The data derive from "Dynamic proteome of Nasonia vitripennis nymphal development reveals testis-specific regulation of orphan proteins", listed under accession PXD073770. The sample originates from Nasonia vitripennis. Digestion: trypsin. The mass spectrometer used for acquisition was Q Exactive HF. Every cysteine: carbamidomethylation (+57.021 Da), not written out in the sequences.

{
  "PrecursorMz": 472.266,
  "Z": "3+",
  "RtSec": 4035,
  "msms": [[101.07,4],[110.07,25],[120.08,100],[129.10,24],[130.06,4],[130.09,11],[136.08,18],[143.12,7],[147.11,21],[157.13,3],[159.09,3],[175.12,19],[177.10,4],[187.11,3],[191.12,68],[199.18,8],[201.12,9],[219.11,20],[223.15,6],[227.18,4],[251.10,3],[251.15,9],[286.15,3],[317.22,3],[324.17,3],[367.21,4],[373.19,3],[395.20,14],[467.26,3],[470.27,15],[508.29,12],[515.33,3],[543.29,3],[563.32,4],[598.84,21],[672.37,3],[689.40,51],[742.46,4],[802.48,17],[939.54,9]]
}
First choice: AFASVHLPFQGLK, 0.99
Mods: none; Formula: C68H103N17O16; Calculated mass: 1413.7769 Da; Share of listed intensity explained: 79%; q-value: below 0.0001; Neutral mass: 1413.776 Da; Order taken from the database: S4-V5, P8-Q10, G11-L12
Ion assignments:
y1 +K	147.11
y3 +GL	317.22
y6 +PFQ	689.40
y7 +L	802.48
y8 +H	939.54
y8^2+	470.27
y10^2+ +SV	563.32
y11^2+ +A	598.84
y12^2+ +F	672.37
b2 +AF	219.11
y1-H2O	129.10
y1-NH3	130.09
a2	191.12
SV internal	187.11
HL-CO internal	223.15
HL internal	251.15
SVH internal	324.17
ASVH internal	395.20
PFQGL internal	543.29
immonium Q	101.07
immonium H	110.07
immonium F	120.08